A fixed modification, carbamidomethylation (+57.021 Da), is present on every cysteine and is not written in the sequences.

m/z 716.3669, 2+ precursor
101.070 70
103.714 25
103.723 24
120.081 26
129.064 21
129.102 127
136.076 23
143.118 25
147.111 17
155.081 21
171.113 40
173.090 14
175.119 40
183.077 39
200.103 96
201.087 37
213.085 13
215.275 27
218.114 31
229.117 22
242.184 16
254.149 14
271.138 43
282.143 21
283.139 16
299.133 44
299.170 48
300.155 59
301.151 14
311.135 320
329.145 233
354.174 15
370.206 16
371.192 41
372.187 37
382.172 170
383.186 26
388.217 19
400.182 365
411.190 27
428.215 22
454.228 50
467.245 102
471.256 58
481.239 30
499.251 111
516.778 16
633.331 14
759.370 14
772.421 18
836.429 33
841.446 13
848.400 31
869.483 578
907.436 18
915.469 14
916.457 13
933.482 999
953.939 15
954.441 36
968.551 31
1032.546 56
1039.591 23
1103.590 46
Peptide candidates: {"EAQAVPGGVM(ox)TLSR": 0.90}
Modifications: oxidation on M10 | Elemental formula: C59H102N18O21S | Monoisotopic mass: 1430.7188 Da | Precursor mass error: +0.3 ppm | Backbone bonds with an ion: 6 of 13 | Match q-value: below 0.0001 | From protein: fructose-bisphosphatase (FBP, D8LLS2) | Residues: 55-68 | Taxon: Ectocarpus siliculosus | Measured neutral mass: 1430.719 Da | Stretches of unproven order: E1-A2, G7-S13
Labelled peaks:
175.119	y1 +R
836.429	y8
933.482	y9 +P
467.245	y9(2+)
1032.546	y10 +V
516.778	y10(2+)
1103.590	y11 +A
201.087	b2 +EA
329.145	b3 +Q
400.182	b4 +A
499.251	b5 +V
869.483	y9-64
915.469	y9-18
916.457	y9-17
968.551	y10-64
1039.591	y11-64
183.077	b2-18
311.135	b3-18
382.172	b4-18
481.239	b5-18
173.090	a2
301.151	a3
372.187	a4
471.256	a5
143.118	AV-28 internal
155.081	PG internal
171.113	AV internal
200.103	AQ internal
254.149	VPG internal
271.138	AQA internal
299.170	QAV internal
370.206	AQAV internal
101.070	Q immonium

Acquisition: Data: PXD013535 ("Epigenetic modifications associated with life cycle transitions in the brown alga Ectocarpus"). Source organism: Ectocarpus siliculosus. Experimental condition: strain: Ec32; material: histones from isolated nuclei; extract: acid-extracted histones, SDS-PAGE gel band, protease digest. The proteins were cleaved with trypsin. The measurements used Q Exactive HF-X as the mass spectrometer and HCD for fragmentation.